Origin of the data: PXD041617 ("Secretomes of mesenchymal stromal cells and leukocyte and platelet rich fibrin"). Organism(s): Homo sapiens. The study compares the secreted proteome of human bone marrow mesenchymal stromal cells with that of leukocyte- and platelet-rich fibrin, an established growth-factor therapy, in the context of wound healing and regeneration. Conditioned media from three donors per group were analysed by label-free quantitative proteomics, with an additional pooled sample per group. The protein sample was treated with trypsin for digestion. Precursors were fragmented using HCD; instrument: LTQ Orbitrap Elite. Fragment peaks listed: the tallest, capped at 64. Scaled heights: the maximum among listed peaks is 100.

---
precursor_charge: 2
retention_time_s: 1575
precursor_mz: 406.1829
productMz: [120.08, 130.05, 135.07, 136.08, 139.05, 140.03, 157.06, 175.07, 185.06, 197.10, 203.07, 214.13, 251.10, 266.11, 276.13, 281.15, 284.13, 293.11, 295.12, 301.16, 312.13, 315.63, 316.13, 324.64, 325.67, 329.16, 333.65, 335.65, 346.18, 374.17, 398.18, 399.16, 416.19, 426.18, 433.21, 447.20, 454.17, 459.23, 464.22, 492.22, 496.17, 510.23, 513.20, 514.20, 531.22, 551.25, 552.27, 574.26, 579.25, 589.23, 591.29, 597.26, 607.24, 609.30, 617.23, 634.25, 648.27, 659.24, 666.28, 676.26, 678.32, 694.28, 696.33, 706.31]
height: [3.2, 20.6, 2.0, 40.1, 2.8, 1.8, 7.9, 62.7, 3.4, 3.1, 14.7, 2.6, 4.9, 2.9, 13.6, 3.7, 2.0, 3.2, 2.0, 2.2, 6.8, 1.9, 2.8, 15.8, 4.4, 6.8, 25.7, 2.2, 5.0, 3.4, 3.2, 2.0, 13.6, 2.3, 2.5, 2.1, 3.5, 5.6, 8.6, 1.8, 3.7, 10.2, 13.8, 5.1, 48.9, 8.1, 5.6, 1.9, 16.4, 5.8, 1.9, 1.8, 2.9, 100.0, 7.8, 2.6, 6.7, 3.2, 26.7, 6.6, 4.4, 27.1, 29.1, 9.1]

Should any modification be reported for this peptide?
No reportable modification.

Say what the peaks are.
y2 281.15
y4 552.27
y5 609.30
y6 696.33
b2 203.07
b4 416.19
b5 531.22
b5^2 266.11
b6 694.28
y5-18 591.29
y6-18 678.32
b2-18 185.06
b4-18 398.18
b4-17 399.16
b5-18 513.20
b6-18 676.26
a2 175.07
a6 666.28
int GR 214.13
int SGR 301.16
int GRD 329.16
int GRDY 492.22
imm. Y 136.08

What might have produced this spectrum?
DSGRDYV
Estimated probability: 0.99

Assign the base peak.
The ion y5 gives the peak at m/z 609.30; it corresponds to the last 5 residues (GRDYV), charge 1+.